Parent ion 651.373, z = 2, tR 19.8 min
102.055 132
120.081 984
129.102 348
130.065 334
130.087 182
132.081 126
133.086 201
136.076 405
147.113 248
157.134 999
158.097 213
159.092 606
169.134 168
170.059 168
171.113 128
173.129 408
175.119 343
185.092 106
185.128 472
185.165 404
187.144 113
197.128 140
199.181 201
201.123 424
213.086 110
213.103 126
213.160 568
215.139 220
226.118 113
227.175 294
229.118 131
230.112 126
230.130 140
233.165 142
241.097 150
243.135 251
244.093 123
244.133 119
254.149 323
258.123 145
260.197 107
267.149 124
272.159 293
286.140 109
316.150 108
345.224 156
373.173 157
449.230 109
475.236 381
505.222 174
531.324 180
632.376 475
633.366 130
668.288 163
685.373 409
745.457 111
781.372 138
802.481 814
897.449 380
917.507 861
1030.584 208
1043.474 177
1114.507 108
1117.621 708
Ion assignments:
157.134,a2
175.119,y1
185.128,b2
254.149,b3-H2O
272.159,b3
286.140,int(LDG)
316.150,int(SLD)
345.224,y3
373.173,int(SLDG)
531.324,y5
632.376,y6
745.457,y7
802.481,y8
917.507,y9
1030.584,y10
1117.621,y11
Best hit: AISLDGLTSVGIR (0.99)
Calculated mass: 1300.7351 Da
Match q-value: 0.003
Order taken from the database: A1-I2, S9-V10, G11-I12

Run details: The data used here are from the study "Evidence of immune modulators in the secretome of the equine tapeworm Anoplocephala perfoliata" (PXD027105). Sample conditions: organism: Anoplocephala perfoliata; material: excretory-secretory products (culture supernatant of adult worms); medium: supplemented DMEM; time: 5 h in vitro maintenance. Digested with trypsin. The data come from Q Exactive HF.